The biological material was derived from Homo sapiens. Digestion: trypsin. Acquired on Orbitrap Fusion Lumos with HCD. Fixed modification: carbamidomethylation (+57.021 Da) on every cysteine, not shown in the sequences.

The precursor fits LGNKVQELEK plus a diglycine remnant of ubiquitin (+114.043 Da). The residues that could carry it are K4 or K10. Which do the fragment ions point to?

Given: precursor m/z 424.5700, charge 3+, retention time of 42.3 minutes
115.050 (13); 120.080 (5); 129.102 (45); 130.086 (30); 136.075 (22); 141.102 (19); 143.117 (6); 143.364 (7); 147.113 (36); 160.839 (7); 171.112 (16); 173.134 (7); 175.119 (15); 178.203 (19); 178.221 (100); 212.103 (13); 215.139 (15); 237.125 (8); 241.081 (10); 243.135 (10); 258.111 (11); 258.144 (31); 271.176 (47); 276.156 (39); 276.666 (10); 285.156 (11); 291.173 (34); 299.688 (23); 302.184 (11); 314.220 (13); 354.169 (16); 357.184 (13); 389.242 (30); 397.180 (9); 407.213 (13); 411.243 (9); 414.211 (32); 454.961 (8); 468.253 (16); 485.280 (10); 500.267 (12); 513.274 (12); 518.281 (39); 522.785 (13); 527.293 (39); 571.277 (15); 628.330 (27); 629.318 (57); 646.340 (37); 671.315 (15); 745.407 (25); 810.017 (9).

Checked against y2 at 276.156, y4 at 518.281 and b4 at 527.293: K4 fits, no fit for K10. The peptide is LGNK(+114.04)VQELEK; the site is K4.

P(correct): 0.99
What each peak is:
147.113,y1
276.156,y2
389.242,y3
518.281,y4
646.340,y5
745.407,y6
171.112,b2
285.156,b3
527.293,b4
129.102,y1-H2O
130.086,y1-NH3
258.144,y2-H2O
500.267,y4-H2O
628.330,y5-H2O
629.318,y5-NH3
143.117,a2
215.139,int EL-CO
243.135,int EL
414.211,int GNK(+114.04)
513.274,int GNK(+114.04)V